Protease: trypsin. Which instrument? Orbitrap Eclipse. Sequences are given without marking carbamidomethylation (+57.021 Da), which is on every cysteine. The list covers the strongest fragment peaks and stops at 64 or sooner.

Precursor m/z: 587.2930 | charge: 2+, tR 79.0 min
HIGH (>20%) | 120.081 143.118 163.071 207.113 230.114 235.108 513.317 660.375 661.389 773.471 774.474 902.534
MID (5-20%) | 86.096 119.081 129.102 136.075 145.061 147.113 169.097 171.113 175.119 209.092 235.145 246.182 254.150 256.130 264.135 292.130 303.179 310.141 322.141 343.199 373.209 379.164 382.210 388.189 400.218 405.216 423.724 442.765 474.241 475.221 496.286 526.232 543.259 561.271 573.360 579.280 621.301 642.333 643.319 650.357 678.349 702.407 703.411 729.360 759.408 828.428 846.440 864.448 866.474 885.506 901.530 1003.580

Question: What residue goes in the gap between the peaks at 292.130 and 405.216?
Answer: The gap comes to 113.086. The residue that fits is leucine or isoleucine (L/I), residue mass 113.084.

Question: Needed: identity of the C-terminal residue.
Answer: Residue: glycine (G).

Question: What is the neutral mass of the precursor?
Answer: Multiplying (m/z − 1.00728) by 2 gives a neutral mass of 1172.571 Da.

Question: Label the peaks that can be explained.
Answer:
163.071  y_2 +SG
310.141  y_3 +F
292.130  b_2 +QY
405.216  b_3 +I
579.280  b_5 +SS
678.349  b_6 +V
864.448  b_8 +VS
145.061  y_2-H2O
379.164  y_4-H2O
388.189  b_3-NH3
474.241  b_4-H2O
475.221  b_4-NH3
561.271  b_5-H2O
759.408  b_7-H2O
846.440  b_8-H2O
264.135  a_2
650.357  a_6
322.141  internal SFS
373.209  internal SSVV
86.096  L/I immonium
120.081  F immonium
136.075  Y immonium

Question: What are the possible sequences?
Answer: {"QYISSVVSFSG": "99%"}
Likely co-fragmented peptide: GITQLFPIQR (2+), giving b_2 171.113, y_1 175.119, y_2 303.179, b_4 400.218, y_4 513.317, b_6 660.375, y_6 773.471, y_7 901.530